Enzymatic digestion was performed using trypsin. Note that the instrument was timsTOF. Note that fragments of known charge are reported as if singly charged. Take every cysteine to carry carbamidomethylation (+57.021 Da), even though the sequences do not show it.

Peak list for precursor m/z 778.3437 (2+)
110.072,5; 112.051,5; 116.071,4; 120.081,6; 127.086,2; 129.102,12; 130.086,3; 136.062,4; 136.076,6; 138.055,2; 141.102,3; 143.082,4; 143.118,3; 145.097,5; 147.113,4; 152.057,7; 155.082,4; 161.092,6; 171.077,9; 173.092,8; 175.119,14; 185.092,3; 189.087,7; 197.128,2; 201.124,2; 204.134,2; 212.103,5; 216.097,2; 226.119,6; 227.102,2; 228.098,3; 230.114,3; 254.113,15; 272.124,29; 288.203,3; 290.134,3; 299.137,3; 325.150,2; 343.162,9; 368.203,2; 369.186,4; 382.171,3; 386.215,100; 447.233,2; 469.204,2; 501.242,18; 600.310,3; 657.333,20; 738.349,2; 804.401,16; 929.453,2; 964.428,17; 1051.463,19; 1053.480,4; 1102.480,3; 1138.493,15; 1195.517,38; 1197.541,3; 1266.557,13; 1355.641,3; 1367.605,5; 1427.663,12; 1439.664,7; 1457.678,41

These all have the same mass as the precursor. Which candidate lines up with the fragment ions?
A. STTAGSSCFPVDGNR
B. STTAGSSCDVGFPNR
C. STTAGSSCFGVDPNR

(C)
In terms of matched b and y ions, the counts are 11 for A, 11 for B and 14 for C.

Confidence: 99%
Fragment annotation: 175.12 y1, 386.22 y3, 501.24 y4, 600.31 y5, 657.33 y6, 804.40 y7, 964.43 y8, 1051.46 y9, 1138.49 y10, 1195.52 y11, 1266.56 y12, 1367.61 y13, 189.09 b2, 290.13 b3, 368.20 y3-H2O, 369.19 y3-NH3, 171.08 b2-H2O, 272.12 b3-H2O, 343.16 b4-H2O, 161.09 a2, 145.10 int(TA-CO), 155.08 int(TA-H2O), 173.09 int(TA), 212.10 int(PN), 216.10 int(AGS), 230.11 int(TAG), 120.08 imm. F